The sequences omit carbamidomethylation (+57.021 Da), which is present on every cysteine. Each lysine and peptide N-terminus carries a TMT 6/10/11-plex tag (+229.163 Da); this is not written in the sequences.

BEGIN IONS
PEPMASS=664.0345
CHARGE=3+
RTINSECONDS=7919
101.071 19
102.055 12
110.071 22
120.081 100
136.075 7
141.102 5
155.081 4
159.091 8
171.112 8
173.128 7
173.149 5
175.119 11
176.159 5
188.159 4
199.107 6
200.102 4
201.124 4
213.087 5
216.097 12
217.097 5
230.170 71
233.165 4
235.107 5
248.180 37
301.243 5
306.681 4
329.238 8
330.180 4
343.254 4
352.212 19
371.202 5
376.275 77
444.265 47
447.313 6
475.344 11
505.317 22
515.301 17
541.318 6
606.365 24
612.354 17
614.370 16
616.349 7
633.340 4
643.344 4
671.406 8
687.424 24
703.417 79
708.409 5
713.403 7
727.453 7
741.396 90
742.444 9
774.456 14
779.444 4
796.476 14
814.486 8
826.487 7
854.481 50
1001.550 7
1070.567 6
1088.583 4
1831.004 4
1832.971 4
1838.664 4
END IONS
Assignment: VDPAELFSQAPTEK
Assignment confidence: secure
PTMs: only the fixed ones
Chemical formula: C84[13C]8H146N18[15N]2O28
Theoretical neutral mass: 1989.0825 Da
Explained intensity: 72%
Cleavages seen: 13 of 13
Residues whose order the peaks leave open: none
Fragment matches:
101.071 imm Q
102.055 imm E
120.081 imm F
171.112 internal-PT-CO
199.107 internal-PT
200.102 internal-QA
213.087 internal-DP
216.097 internal-SQ
217.097 internal-FS-H2O
230.170 tag ion
235.107 internal-FS
301.243 a1+
329.238 b1+
352.212 y4++
376.275 y1+
444.265 b2+
505.317 y2+
541.318 b3+
606.365 y3+
612.354 b4+
616.349 y9-H2O++
703.417 y4+
713.403 a5+
741.396 b5+
774.456 y5+
826.487 a6+
854.481 b6+
1001.550 b7+
1070.567 b8-H2O+
1088.583 b8+

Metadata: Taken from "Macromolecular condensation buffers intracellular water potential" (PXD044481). Sample organism: Mus musculus. Recorded for this sample: material: primary lung fibroblasts; tmt channels: control, hypoosmotic, hyperosmotic, low temperature, high temperature (duplicates) mixed in one run. The digestion used trypsin. Spectra were acquired by HCD fragmentation; the instrument was Q Exactive.